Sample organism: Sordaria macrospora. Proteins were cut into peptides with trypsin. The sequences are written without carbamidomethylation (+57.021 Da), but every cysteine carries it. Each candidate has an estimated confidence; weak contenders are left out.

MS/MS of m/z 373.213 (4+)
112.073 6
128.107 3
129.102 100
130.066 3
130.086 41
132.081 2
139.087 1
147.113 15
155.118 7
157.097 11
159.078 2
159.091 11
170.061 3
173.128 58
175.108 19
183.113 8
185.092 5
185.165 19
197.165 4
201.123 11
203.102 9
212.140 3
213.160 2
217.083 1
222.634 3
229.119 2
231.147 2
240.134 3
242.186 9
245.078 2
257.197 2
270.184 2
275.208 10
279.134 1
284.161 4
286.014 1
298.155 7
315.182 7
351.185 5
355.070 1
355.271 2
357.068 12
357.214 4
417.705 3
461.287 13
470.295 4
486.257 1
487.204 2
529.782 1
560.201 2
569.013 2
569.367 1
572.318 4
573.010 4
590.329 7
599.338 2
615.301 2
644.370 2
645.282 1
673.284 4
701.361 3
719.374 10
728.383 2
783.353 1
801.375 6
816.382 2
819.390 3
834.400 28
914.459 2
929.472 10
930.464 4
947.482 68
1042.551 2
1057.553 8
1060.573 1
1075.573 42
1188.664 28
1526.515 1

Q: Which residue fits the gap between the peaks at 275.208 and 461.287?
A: Gap: 186.079 | Match: tryptophan (W) | Residue mass: 186.079

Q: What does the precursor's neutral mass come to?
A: With 1.00728 as the proton mass, (m/z − 1.00728) × 4 = 1488.823 Da.

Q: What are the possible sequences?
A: TTVIKLDEEWKK (confidence 99%)

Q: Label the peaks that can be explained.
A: 129.102 [y1-H2O] | 947.482 [y7] | 173.128 [internal-TV-CO] | 1075.573 [y8] | 130.086 [y1-NH3] | 834.400 [y6] | 1188.664 [y9] | 185.165 [internal-VI-CO] | 175.108 [a2] | 147.113 [y1] | 461.287 [y3] | 201.123 [internal-TV] | 159.091 [immonium W] | 929.472 [y7-H2O] | 719.374 [y5] | 275.208 [y2] | 203.102 [b2] | 242.186 [internal-IK] | 183.113 [internal-TV-H2O] | 315.182 [internal-WK] | 590.329 [y4] | 185.092 [b2-H2O] | 351.185 [y5-H2O²⁺] | 357.214 [internal-KLD] | 284.161 [b3-H2O] | 572.318 [y4-H2O] | 930.464 [y7-NH3] | 470.295 [internal-IKLD] | 417.705 [y6²⁺] | 701.361 [y5-H2O] | 222.634 [y3-NH3²⁺] | 231.147 [y3²⁺] | 245.078 [internal-DE] | 213.160 [internal-VI] | 816.382 [y6-H2O] | 487.204 [internal-LDEE] | 355.271 [internal-IKL] | 257.197 [y2-H2O] | 560.201 [internal-DEEW] | 644.370 [y10²⁺] | 229.119 [internal-LD] | 529.782 [y8-NH3²⁺] | 486.257 [internal-KLDE] | 217.083 [internal-DE-CO]